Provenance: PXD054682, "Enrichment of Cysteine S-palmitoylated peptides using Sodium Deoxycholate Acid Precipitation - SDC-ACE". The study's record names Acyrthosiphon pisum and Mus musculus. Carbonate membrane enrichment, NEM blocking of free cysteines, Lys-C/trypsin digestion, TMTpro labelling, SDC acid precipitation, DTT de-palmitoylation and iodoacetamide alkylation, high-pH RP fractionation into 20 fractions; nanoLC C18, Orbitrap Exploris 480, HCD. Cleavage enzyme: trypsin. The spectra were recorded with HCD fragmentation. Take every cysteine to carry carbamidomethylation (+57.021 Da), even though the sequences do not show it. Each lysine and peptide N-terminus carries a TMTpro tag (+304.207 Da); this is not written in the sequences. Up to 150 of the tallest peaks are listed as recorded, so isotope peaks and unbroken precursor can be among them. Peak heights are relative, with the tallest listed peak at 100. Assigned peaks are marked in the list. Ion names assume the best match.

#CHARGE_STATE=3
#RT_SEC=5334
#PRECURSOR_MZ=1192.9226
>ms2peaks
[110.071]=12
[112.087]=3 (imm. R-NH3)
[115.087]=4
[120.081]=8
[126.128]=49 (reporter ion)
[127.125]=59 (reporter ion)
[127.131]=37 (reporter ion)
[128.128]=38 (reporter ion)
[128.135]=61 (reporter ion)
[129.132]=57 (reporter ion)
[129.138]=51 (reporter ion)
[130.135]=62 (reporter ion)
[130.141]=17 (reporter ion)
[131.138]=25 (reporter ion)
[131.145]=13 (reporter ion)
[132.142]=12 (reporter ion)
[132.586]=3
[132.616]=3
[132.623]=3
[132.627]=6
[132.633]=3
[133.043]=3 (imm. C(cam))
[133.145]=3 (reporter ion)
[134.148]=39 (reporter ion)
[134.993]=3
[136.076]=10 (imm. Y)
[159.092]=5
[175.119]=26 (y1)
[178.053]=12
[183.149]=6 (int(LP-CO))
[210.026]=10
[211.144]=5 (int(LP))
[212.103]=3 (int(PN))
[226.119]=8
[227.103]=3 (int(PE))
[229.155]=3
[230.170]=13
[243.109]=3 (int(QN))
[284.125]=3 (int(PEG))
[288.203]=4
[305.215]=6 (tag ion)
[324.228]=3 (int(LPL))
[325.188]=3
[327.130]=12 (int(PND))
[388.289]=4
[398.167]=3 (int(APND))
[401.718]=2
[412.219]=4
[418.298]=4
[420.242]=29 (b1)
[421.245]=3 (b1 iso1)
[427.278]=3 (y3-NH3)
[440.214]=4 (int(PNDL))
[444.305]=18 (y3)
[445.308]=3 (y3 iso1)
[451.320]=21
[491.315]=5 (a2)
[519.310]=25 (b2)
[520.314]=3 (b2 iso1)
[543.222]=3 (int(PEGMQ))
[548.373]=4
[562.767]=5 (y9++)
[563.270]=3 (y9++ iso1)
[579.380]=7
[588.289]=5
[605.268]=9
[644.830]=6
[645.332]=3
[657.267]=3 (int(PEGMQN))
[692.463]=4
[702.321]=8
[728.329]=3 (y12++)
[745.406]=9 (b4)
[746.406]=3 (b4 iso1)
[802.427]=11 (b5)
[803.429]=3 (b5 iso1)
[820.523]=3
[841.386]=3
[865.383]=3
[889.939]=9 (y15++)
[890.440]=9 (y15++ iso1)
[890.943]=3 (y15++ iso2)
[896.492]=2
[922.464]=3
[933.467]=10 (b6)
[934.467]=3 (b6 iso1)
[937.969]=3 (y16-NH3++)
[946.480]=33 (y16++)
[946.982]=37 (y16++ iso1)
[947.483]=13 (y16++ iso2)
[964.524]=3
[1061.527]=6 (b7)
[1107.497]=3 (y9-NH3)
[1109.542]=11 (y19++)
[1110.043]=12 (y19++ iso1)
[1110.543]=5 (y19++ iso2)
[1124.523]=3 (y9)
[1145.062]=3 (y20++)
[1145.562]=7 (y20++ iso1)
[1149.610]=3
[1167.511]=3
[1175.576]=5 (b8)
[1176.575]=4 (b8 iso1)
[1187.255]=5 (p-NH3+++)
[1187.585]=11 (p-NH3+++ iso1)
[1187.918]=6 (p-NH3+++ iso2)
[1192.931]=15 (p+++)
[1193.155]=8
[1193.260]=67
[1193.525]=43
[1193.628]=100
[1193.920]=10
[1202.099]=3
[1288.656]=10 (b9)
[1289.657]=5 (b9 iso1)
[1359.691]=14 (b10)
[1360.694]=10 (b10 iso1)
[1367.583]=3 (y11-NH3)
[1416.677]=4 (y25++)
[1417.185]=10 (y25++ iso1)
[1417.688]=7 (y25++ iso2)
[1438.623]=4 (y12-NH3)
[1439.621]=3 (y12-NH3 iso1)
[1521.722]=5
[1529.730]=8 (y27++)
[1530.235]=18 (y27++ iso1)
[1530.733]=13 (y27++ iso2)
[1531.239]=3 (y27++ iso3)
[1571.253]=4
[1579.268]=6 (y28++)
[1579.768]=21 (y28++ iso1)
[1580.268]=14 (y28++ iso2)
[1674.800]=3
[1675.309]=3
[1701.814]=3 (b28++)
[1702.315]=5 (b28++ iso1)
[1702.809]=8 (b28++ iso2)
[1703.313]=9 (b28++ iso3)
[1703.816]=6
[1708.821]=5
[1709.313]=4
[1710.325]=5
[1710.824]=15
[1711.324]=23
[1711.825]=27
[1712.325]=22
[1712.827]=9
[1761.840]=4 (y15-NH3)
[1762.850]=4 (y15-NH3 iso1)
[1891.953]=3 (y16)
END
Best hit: DVPEGMQNLAPNDLPLLAMEYCQGGDLRR
ID confidence: 99%
Could also be: none close
PTMs: only the fixed ones
Molecular formula: C146[13C]7H247N41[15N]2O49S3
Calculated monoisotopic mass: 3575.7495 Da
Error: -1.0 ppm
Backbone bonds with an ion: 15 of 28
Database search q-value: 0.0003
Source protein: Inhibitor of nuclear factor kappa-B kinase subunit beta (Ikbkb, O88351)
Residues: 78-106
Taxon: Mus musculus
Precursor neutral mass: 3575.746 Da
Order taken from the database: P3-E4, P11-D13, P15-L17, A18-E20, Y21-D26, L27-R28